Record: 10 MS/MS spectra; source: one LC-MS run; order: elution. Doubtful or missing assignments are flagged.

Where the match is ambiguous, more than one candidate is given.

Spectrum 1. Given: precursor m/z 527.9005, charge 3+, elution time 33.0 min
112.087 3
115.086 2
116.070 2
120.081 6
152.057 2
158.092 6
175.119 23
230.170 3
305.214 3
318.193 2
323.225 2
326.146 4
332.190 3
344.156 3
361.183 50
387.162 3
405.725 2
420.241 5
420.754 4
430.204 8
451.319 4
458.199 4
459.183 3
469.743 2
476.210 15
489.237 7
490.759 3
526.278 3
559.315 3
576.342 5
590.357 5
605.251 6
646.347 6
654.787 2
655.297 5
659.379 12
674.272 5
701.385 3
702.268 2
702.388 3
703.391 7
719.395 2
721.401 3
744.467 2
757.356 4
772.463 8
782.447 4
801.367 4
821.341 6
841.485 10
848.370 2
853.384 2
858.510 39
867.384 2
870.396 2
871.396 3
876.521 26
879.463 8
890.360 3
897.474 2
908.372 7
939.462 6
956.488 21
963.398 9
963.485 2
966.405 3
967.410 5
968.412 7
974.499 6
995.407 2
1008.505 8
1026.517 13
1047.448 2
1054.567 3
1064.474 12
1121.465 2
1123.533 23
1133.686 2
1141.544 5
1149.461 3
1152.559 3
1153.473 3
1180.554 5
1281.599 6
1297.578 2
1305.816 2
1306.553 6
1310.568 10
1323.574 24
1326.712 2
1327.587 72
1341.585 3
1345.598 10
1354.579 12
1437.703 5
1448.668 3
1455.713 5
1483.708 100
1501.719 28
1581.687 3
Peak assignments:
175.119: y1 +R
361.183: y3 +GE
476.210: y4 +N(deam)
605.251: y5 +E
420.241: b1 +(tmtpro)-D
576.342: b2 +R
332.190: b3++ +S
405.725: b4++ +F
158.092: y1-NH3
344.156: y3-NH3
458.199: y4-H2O
459.183: y4-NH3
674.272: y6-H3PO4
821.341: y7-H3PO4
908.372: y8-H3PO4
1064.474: y9-H3PO4
559.315: b2-NH3
646.347: b3-NH3
879.463: b5-H3PO4
1008.505: b6-H3PO4
1123.533: b7-H3PO4
1180.554: b8-H3PO4
655.297: b9-H3PO4++
1581.687: precursor
112.087: immonium R-NH3
120.081: immonium F
305.214: cleaved tag
Candidates: {"(tmtpro)-DRSFS(ph)EN(deam)GER": "90%"}
Modified residues: a TMTpro tag on the N-terminus, phosphorylation on S5 and deamidation on N7
Explained intensity: 28%
Protein: mRNA decay activator protein ZFP36L2 (Zfp36l2, P23949)

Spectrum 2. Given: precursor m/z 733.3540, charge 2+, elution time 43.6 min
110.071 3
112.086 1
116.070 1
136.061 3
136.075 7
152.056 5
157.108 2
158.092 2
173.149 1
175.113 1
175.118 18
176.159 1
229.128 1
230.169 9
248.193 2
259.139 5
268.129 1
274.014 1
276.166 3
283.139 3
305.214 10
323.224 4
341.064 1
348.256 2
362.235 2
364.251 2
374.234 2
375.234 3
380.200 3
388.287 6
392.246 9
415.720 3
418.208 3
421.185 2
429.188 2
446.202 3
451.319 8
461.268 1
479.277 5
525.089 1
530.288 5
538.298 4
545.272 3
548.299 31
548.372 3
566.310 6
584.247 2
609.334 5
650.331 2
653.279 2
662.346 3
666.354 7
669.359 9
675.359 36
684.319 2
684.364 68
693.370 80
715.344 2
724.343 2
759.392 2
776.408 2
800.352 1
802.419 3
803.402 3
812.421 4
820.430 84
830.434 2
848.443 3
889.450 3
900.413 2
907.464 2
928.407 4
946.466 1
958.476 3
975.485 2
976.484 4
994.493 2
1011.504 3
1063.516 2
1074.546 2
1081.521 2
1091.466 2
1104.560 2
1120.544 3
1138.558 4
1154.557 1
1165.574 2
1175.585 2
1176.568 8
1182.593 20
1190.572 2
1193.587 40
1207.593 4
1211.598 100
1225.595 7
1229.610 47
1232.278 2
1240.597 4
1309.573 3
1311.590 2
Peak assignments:
175.118: y1 +R
276.166: y2 +T
375.234: y3 +V
538.298: y4 +Y
609.334: y5 +A
666.354: y6 +G
820.430: y8 +PG
392.246: b1 +(tmtpro)-S
479.277: b2 +S
800.352: b5 +S(ph)PG
928.407: b7 +GA
1091.466: b8 +Y
157.108: y1-H2O
158.092: y1-NH3
259.139: y2-NH3
802.419: y8-H2O
803.402: y8-NH3
889.450: y9-H3PO4
976.484: y10-H3PO4
461.268: b2-H2O
548.299: b3-H3PO4
759.392: b6-H3PO4
830.434: b7-H3PO4
364.251: a1
900.413: a7
684.364: precursor-H3PO4++
724.343: precursor-H2O++
283.139: int. PGGA
446.202: int. PGGAY
545.272: int. PGGAYV
112.086: immonium R-NH3
136.075: immonium Y
305.214: cleaved tag
Candidates: {"(tmtpro)-SSS(ph)PGGAYVTR": "95%"}
Modified residues: a TMTpro tag on the N-terminus and phosphorylation on S3
Explained intensity: 38%
Protein: Vimentin (Vim, P20152)
Specificity: one end was not made by the enzyme

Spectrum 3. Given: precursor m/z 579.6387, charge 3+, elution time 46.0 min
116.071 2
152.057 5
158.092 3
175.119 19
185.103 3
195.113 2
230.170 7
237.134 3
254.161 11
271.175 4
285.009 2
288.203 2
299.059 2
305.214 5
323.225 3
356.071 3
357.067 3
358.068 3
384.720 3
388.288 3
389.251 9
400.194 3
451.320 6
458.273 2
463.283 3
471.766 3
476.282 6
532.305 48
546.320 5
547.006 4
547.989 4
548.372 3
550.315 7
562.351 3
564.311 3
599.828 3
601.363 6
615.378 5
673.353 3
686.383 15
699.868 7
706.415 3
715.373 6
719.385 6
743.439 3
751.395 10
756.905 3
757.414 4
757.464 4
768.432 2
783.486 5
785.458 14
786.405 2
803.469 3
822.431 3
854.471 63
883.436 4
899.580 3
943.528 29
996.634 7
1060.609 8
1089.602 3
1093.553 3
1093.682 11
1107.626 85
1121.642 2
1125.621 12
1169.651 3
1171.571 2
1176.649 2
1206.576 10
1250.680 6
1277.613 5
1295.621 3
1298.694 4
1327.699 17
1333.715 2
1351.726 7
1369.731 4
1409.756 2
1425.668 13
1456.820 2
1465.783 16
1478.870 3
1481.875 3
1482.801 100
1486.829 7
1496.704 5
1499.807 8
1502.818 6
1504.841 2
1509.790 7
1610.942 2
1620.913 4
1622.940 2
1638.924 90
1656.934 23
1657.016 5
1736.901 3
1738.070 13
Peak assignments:
175.119: y1 +R
288.203: y2 +L
389.251: y3 +T
686.383: y6 +PAE
757.414: y7 +A
854.471: y8 +P
1107.626: y10 +PR
463.283: b2 +(tmtpro)-SA
883.436: b5 +S(ph)PR
158.092: y1-NH3
271.175: y2-NH3
1176.649: y11-H3PO4
532.305: b3-H3PO4
785.458: b5-H3PO4
1121.642: b9-H3PO4
1250.680: b10-H3PO4
1351.726: b11-H3PO4
1736.901: precursor
305.214: cleaved tag
Candidates: {"(tmtpro)-SAS(ph)PRPAPAETLR": "99%"}
Modified residues: a TMTpro tag on the N-terminus and phosphorylation on S3
Explained intensity: 33%
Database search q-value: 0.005

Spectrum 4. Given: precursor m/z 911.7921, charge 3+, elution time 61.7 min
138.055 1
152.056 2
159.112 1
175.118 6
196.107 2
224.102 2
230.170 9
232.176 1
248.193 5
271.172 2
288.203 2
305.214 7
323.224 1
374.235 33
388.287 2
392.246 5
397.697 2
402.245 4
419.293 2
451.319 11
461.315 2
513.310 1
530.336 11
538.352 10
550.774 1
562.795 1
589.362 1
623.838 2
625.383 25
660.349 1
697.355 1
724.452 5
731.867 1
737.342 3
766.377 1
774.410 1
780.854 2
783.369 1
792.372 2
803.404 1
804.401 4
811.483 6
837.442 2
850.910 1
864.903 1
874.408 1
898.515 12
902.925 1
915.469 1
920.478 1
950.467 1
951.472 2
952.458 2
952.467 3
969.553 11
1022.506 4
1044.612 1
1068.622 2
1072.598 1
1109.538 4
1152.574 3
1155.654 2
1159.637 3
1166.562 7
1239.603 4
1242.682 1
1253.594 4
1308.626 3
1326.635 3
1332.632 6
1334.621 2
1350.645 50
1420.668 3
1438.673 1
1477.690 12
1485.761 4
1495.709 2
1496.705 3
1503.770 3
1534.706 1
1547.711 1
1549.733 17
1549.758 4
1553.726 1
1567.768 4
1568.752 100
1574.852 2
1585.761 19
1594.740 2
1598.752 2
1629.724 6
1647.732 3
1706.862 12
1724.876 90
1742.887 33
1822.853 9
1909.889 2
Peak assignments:
451.319: y1 +K(tmtpro)
538.352: y2 +S
625.383: y3 +S
724.452: y4 +V
811.483: y5 +S
898.515: y6 +S
969.553: y7 +A
1068.622: y8 +V
1155.654: y9 +S
1242.682: y10 +S
461.315: b1 +(tmtpro)-R
530.336: b2-H3PO4
397.697: b4-H2O++
952.458: b6-H2O
1072.598: b8-H3PO4
1152.574: b8-H2O
1159.637: b9-H3PO4
1239.603: b9-H2O
1326.635: b10-H2O
623.838: b10-H3PO4++
697.355: b11-H3PO4++
737.342: b11-H2O++
780.854: b12-H2O++
1567.768: b13-H3PO4
1647.732: b13-H2O
305.214: cleaved tag
Candidates: {"(tmtpro)-RS(ph)PSASSLSSM(ox)SSVASSVSSK(tmtpro)": "50%", "(tmtpro)-RSPSAS(ph)SLSSM(ox)SSVASSVSSK(tmtpro)": "35%", "(tmtpro)-RSPSASS(ph)LSSM(ox)SSVASSVSSK(tmtpro)": "5%", "(tmtpro)-RSPS(ph)ASSLSSM(ox)SSVASSVSSK(tmtpro)": "5%"}
The fragments leave the site open.
Protein: CAP-Gly domain-containing linker protein 1 (Clip1, Q922J3)

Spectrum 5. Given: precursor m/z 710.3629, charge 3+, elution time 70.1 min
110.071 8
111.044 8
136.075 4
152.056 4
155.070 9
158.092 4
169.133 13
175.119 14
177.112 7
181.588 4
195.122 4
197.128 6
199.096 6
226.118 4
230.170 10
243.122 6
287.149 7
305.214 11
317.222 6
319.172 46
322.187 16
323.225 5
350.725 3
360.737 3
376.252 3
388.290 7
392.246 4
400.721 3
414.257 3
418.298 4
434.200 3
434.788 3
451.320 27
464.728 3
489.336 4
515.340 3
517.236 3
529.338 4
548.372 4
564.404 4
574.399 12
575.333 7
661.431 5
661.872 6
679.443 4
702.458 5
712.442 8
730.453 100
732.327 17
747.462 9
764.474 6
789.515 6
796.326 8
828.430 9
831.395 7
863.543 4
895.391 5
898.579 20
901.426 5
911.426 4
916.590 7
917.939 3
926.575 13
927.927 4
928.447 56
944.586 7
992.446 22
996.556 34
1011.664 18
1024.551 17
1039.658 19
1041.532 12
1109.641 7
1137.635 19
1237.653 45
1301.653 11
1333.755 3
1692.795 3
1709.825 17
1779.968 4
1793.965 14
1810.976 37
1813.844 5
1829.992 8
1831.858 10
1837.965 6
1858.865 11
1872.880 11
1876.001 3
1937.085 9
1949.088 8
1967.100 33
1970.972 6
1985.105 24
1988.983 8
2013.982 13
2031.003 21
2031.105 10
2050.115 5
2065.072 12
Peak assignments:
175.119: y1 +R
319.172: y3 +GS
434.200: y4 +N(deam)
796.326: y8
895.391: y9 +V
992.446: y10 +P
1301.653: y13 +PVL
418.298: b1 +(tmtpro)-I
574.399: b2 +R
661.431: b3 +S
828.430: b4 +S(ph)
1024.551: b6 +PV
1137.635: b7 +L
1333.755: b9 +PV
158.092: y1-NH3
517.236: y5-CH4SO
732.327: y8-CH4SO
831.395: y9-CH4SO
928.447: y10-CH4SO
1041.532: y11-CH4SO
1237.653: y13-CH4SO
730.453: b4-H3PO4
414.257: b5-H3PO4++
926.575: b6-H3PO4
1039.658: b7-H3PO4
996.556: a6
1109.641: a7
305.214: cleaved tag
Candidates: {"(tmtpro)-IRSS(ph)PVLPVGSAM(ox)N(deam)GSR": "65%"}

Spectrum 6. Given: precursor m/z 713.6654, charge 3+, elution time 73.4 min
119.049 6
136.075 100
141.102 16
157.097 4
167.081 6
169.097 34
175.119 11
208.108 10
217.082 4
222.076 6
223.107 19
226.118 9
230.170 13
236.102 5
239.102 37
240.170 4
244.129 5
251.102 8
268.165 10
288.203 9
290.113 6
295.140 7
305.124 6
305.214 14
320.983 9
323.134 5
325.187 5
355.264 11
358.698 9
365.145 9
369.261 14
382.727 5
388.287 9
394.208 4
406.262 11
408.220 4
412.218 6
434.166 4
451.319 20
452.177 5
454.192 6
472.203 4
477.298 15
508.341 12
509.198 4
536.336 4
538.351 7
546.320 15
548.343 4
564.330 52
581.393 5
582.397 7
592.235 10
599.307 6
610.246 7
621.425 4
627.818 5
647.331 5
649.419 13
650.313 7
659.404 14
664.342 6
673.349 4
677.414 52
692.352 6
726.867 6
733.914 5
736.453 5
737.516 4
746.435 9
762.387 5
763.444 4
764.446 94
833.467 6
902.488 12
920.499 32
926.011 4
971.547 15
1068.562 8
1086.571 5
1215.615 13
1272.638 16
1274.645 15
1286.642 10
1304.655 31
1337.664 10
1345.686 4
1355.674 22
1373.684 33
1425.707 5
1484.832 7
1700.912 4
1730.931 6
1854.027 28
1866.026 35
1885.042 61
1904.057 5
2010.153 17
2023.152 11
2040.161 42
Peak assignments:
239.102: y2 +YG
650.313: y7
406.262: b1 +(tmtpro)-T
477.298: b2 +A
564.330: b3 +S
677.414: b4 +I
764.446: b5 +S
365.145: y4-H2O
546.320: b3-H2O
659.404: b4-H2O
746.435: b5-H2O
833.467: b6-H2O
920.499: b7-H3PO4
536.336: a3
649.419: a4
736.453: a5
226.118: int. VGS-H2O
244.129: int. VGS
268.165: int. PAV
325.187: int. PAVG
412.218: int. PAVGS
472.203: int. PSEGT
136.075: immonium Y
305.214: cleaved tag
Candidates: {"(tmtpro)-TASISSS(ph)PSEGTPAVGSYG": "60%", "(tmtpro)-TASISS(ph)SPSEGTPAVGSYG": "15%", "(tmtpro)-TASISSSPSEGT(ph)PAVGSYG": "10%"}
The fragments leave the site open.
Protein: La-related protein 1 (Larp1, Q6ZQ58)

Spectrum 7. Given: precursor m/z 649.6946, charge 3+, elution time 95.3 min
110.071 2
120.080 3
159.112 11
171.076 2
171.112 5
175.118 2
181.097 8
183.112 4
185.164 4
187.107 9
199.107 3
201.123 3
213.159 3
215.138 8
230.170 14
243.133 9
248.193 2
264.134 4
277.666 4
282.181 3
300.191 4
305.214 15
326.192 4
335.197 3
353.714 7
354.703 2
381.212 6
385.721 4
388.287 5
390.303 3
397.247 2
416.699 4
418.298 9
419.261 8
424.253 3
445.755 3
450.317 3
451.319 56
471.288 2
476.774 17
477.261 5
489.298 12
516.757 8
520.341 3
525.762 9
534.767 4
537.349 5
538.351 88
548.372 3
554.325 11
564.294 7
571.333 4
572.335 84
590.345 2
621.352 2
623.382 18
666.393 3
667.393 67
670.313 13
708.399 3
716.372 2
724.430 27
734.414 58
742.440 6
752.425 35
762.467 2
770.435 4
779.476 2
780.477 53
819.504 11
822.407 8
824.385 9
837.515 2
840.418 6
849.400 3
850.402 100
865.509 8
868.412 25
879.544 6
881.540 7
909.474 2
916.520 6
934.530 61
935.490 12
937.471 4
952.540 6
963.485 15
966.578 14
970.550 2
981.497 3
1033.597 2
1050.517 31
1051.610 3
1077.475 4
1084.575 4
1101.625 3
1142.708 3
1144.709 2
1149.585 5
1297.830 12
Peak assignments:
451.319: y1 +K(tmtpro)
538.351: y2 +S
667.393: y3 +E
780.477: y4 +L
879.544: y5 +V
966.578: y6 +S
489.298: b2 +(tmtpro)-PS
670.313: b3 +T(ph)
868.412: b5 +PT
981.497: b6 +I
520.341: y2-H2O
762.467: y4-H2O
471.288: b2-H2O
572.335: b3-H3PO4
770.435: b5-H3PO4
850.402: b5-H2O
963.485: b6-H2O
970.550: b7-H3PO4
1050.517: b7-H2O
1149.585: b8-H2O
840.418: a5
159.112: int. SV-CO
171.112: int. PT-CO
181.097: int. PT-H2O
183.112: int. IS-H2O
185.164: int. VL-CO
187.107: int. SV
199.107: int. PT
201.123: int. IS
213.159: int. VL
215.138: int. TI
243.133: int. LE
282.181: int. ISV-H2O
300.191: int. ISV
305.214: cleaved tag
Candidates: {"(tmtpro)-PST(ph)PTISVLESK(tmtpro)": "95%"}
Modified residues: a TMTpro tag on the N-terminus, phosphorylation on T3 and a TMTpro tag on K12
Explained intensity: 58%
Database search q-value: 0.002
Protein: Histone-lysine N-methyltransferase EZH2 (Ezh2, Q61188)

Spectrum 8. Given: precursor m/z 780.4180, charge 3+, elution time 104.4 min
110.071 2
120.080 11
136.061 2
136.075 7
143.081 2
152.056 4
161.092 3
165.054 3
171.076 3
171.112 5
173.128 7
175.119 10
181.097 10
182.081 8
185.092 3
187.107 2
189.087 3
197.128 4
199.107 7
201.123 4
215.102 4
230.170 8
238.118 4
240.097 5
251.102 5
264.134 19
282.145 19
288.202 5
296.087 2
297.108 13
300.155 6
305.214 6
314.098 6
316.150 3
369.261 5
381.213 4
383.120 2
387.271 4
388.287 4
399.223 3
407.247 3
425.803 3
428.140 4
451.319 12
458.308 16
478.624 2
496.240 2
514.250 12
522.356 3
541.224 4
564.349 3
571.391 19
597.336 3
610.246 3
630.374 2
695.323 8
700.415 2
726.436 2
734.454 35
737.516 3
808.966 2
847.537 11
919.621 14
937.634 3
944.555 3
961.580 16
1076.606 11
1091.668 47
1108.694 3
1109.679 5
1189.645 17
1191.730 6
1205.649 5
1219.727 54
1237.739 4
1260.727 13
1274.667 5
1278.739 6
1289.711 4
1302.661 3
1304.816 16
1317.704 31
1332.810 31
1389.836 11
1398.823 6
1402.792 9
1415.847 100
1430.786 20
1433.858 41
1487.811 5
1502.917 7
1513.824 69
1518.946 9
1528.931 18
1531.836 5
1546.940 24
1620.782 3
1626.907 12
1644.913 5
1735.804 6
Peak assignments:
182.081: y1 +Y
297.108: y2 +D
695.323: y6
737.516: b1 +(tmtpro)-K(tmtpro)
369.261: b1++
425.803: b2++ +L
1189.645: b5 +S(ph)GD
1317.704: b6 +Q
1430.786: b7 +I
1531.836: b8 +T
1644.913: b9 +L
919.621: b3-H3PO4
1091.668: b5-H3PO4
1219.727: b6-H3PO4
1332.810: b7-H3PO4
1433.858: b8-H3PO4
1513.824: b8-H2O
1546.940: b9-H3PO4
1626.907: b9-H2O
1289.711: a6
1402.792: a7
171.112: int. PT-CO
173.128: int. TV-CO
181.097: int. PT-H2O
187.107: int. VD-CO
199.107: int. PT
201.123: int. TV
215.102: int. VD
282.145: int. PTT-H2O
300.155: int. PTT
316.150: int. TVD
399.223: int. PTTV
514.250: int. PTTVD
136.075: immonium Y
305.214: cleaved tag
Candidates: {"(tmtpro)-K(tmtpro)LS(ph)GDQITLPTTVDY": "99%"}
Modified residues: a TMTpro tag on the N-terminus, a TMTpro tag on K1 and phosphorylation on S3
Explained intensity: 50%
Protein: Receptor-binding cancer antigen expressed on SiSo cells (Ebag9, Q9D0V7)
Specificity: one end was not made by the enzyme

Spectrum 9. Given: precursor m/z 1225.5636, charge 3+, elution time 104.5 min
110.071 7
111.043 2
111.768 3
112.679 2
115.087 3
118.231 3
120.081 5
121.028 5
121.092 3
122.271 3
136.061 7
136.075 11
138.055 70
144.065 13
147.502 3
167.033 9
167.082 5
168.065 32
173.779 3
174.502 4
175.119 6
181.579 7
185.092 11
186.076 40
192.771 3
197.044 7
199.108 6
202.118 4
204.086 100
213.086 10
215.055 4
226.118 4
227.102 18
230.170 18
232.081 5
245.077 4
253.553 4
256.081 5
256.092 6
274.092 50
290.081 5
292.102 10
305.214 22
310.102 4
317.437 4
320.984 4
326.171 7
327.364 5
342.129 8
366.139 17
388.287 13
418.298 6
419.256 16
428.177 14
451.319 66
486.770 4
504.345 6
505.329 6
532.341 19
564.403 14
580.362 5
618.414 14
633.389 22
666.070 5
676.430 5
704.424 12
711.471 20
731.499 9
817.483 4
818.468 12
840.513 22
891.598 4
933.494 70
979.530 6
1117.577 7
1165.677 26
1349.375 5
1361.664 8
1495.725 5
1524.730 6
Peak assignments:
451.319: y1 +K(tmtpro)
564.403: y2 +L
711.471: y3 +F
840.513: y4 +E
1165.677: y7 +PEV
419.256: b1 +(tmtpro)-N
532.341: b2 +L
633.389: b3 +T
704.424: b4 +A
818.468: b5 +N
933.494: b6 +D
1117.577: b8 +PS
504.345: a2
676.430: a4
326.171: int. PEV
342.129: int. EDP
428.177: int. DPSQ
120.081: immonium F
136.075: immonium Y
305.214: cleaved tag
Candidates: {"(tmtpro)-NLTANDPSQDY(ph)VASDC(cam)EEDPEVEFLK(tmtpro) as its M+1 isotope": "50%", "(tmtpro)-NLTANDPSQDYVAS(ph)DC(cam)EEDPEVEFLK(tmtpro) as its M+1 isotope": "35%"}
The fragments leave the site open.
Protein: Corepressor interacting with RBPJ 1 (Cir1, Q9DA19)

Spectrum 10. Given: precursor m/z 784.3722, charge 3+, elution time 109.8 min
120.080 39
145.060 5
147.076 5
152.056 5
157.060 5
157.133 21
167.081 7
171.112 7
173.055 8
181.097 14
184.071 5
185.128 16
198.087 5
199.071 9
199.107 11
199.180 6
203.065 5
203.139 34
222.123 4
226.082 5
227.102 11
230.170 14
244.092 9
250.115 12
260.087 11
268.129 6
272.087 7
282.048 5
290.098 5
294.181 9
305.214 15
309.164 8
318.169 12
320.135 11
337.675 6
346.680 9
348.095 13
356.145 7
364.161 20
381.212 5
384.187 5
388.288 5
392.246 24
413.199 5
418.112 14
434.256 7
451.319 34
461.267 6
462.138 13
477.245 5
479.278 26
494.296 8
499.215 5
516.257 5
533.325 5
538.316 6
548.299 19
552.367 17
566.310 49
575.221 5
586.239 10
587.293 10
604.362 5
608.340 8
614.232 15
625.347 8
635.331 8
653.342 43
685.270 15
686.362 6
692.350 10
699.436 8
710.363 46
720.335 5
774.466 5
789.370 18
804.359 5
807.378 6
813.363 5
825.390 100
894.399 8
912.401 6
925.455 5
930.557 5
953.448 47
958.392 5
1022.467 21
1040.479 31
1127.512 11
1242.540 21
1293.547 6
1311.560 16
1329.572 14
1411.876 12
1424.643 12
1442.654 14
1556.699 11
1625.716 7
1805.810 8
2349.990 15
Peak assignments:
203.139: y2 +AL
392.246: b1 +(tmtpro)-S
479.278: b2 +S
566.310: b3 +S
653.342: b4 +S
710.363: b5 +G
825.390: b6 +D
953.448: b7 +Q
1040.479: b8 +S
1127.512: b9 +S
1242.540: b10 +D
1329.572: b11 +S
1442.654: b12 +L
1556.699: b13 +N
185.128: y2-H2O
461.267: b2-H2O
548.299: b3-H2O
635.331: b4-H2O
692.350: b5-H2O
807.378: b6-H2O
1022.467: b8-H2O
1311.560: b11-H2O
1424.643: b12-H2O
1625.716: b14-H3PO4
538.316: a3
625.347: a4
925.455: a7
145.060: int. SG
171.112: int. PT-CO
173.055: int. GD
181.097: int. PT-H2O
199.107: int. PT
203.065: int. SD
244.092: int. DQ
260.087: int. SGD
272.087: int. SSD-H2O
282.048: int. NS(ph)
290.098: int. SSD
305.214: cleaved tag
Candidates: {"(tmtpro)-SSSSGDQSSDSLNS(ph)PTLLAL as its M+1 isotope": "95%"}
Modified residues: a TMTpro tag on the N-terminus and phosphorylation on S14
Explained intensity: 56%
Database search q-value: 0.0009
Protein: Fos-related antigen 2 (Fosl2, P47930)

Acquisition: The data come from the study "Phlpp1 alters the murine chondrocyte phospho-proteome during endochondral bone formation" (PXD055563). organism=Mus musculus. Sample details: material: chondrocytes; extract: phosphopeptide enriched (Fe-NTA); fraction: 12. Digestion of the proteins employed trypsin. The experiment used Orbitrap Fusion Lumos as its mass spectrometer.